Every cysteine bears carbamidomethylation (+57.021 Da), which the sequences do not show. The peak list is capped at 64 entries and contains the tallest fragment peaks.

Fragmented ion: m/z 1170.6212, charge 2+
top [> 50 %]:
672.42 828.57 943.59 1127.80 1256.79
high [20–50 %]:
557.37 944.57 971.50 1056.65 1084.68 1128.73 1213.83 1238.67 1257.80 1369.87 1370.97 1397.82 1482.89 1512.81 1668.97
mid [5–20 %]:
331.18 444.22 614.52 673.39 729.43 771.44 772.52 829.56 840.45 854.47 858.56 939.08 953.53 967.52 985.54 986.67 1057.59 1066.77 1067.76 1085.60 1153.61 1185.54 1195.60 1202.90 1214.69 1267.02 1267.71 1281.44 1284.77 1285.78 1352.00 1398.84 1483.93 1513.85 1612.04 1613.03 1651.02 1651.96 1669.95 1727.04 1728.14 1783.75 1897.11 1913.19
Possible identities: {"VSGALGEDELIEALDGVDLLGVR": "99%"}
Modifications: none; Elemental formula: C101H170N26O37; Calculated mass: 2339.2220 Da; Explained intensity: 92%; Bond coverage: 15 of 22; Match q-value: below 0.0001; Residues the ladder does not order: V1-L5, G6-E7, G21-R23
Matched peaks: {"y3": 331.18, "y5": 557.37, "y6": 672.42, "y7": 771.44, "y8": 828.57, "y9": 943.59, "y10": 1056.65, "y11": 1127.80, "y12": 1256.79, "y13": 1369.87, "y14": 1482.89, "y15": 1612.04, "y16": 1727.04, "y18": 1913.19, "b7": 614.52, "b8": 729.43, "b9": 858.56, "b10": 971.50, "b11": 1084.68, "b12": 1213.83, "b13": 1284.77, "b14": 1397.82, "b15": 1512.81, "b17": 1668.97, "b19": 1897.11, "y12-H2O": 1238.67, "y13-H2O": 1352.00, "b9-H2O": 840.45, "b10-H2O": 953.53, "b11-H2O": 1066.77, "b12-H2O": 1195.60, "b13-NH3": 1267.71, "b17-H2O": 1651.02, "y6 M+1": 673.39, "y8 M+1": 829.56, "y9 M+1": 944.57, "y10 M+1": 1057.59, "b11-H2O M+1": 1067.76, "b11 M+1": 1085.60, "y11 M+1": 1128.73, "b12 M+1": 1214.69, "y12 M+1": 1257.80, "b13 M+1": 1285.78, "y13 M+1": 1370.97, "b14 M+1": 1398.84, "y14 M+1": 1483.93, "b15 M+1": 1513.85, "y15 M+1": 1613.03, "b17-H2O M+1": 1651.96, "b17 M+1": 1669.95, "y16 M+1": 1728.14}

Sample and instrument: Source organism: Cutibacterium granulosum DSM 20700. Digested with trypsin. The instrument in this experiment was Orbitrap Fusion Lumos; ions were fragmented by CID. Fragments were measured at unit resolution, so match them within 0.5 m/z.